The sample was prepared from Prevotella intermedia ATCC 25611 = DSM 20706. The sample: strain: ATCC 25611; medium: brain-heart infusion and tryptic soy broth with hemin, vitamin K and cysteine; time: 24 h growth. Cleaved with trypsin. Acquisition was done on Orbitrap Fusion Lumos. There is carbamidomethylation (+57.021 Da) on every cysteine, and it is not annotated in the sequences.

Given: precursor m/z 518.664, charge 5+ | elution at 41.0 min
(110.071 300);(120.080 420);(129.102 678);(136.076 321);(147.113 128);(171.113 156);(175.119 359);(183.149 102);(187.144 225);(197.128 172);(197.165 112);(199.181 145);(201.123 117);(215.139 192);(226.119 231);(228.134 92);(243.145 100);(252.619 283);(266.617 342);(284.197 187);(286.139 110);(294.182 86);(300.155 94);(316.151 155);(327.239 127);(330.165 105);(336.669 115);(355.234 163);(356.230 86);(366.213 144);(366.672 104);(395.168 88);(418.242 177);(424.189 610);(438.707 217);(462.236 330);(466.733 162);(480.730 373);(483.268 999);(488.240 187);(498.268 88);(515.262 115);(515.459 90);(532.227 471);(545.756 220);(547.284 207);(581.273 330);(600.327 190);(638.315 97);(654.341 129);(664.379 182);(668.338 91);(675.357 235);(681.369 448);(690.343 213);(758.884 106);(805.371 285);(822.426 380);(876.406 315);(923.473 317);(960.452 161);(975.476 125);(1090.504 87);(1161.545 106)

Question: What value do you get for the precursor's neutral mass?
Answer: 2588.284 Da, where the mass equals 5 times (m/z − 1.00728).

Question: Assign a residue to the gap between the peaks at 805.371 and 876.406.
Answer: The gap is 71.035, which matches alanine (A), residue mass 71.037.

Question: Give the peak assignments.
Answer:
424.189 → b7(2+)
532.227 → b4
480.730 → b8(2+)
175.119 → y1
266.617 → b4(2+)
581.273 → y10(2+)
876.406 → y7
110.071 → imm. H
805.371 → y6
545.756 → y9(2+)
438.707 → y7(2+)
690.343 → y5
547.284 → y4
488.240 → y8(2+)
418.242 → y3
960.452 → b8
171.113 → int(VA)
316.151 → b5(2+)
975.476 → y8
201.123 → int(VT)
336.669 → y5-H2O(2+)
515.262 → prec-NH3(5+)
286.139 → int(ADV)
758.884 → y13(2+)
1161.545 → y10
330.165 → int(TDL)
366.672 → b6(2+)
243.145 → int(NK)
300.155 → int(LAD)
228.134 → int(IN)
515.459 → prec-NH3(5+)+i
395.168 → b3
1090.504 → y9
356.230 → int(INK)

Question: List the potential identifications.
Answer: HEQHVTDLINKLADVADE(+14.02)EKDR
Estimated confidence: 85%
Competing matches: something else [15%]

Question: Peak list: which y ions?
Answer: y1, y3, y4, y5, y6, y7, y8, y9, y10 and y13.